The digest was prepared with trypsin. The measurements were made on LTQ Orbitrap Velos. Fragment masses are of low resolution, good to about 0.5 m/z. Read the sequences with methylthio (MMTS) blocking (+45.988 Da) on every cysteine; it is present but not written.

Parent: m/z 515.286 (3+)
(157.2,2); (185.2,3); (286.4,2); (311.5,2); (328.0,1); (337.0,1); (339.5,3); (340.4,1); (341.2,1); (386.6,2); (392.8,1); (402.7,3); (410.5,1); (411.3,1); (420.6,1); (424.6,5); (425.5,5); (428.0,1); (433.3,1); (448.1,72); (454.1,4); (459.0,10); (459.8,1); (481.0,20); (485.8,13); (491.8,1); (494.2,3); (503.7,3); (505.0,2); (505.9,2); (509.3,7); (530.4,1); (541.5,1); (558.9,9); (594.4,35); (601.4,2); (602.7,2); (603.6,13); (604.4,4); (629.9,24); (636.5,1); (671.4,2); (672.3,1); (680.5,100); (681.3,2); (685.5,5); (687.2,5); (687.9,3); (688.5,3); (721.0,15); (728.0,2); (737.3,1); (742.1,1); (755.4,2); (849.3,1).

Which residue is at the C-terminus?
Lysine (K).

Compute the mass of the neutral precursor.
The expression (m/z − 1.00728) × 3 evaluates to 1542.836 Da.

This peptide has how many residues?
It has 15 residues.

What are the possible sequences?
ALTAAESEVAALNRK, 0.99

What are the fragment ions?
mz,ion
680.5,y13^2
448.1,y13-H2O^3
594.4,y11^2
629.9,y12^2
558.9,y10^2
454.1,y13^3
185.2,b2
601.4,y5
157.2,a2
755.4,b8-H2O

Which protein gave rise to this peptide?
Tropomyosin (BEMITA_LOCUS3839, A0A9P0F0H2), residues 77 to 91; number of other genes with the same peptide: 1.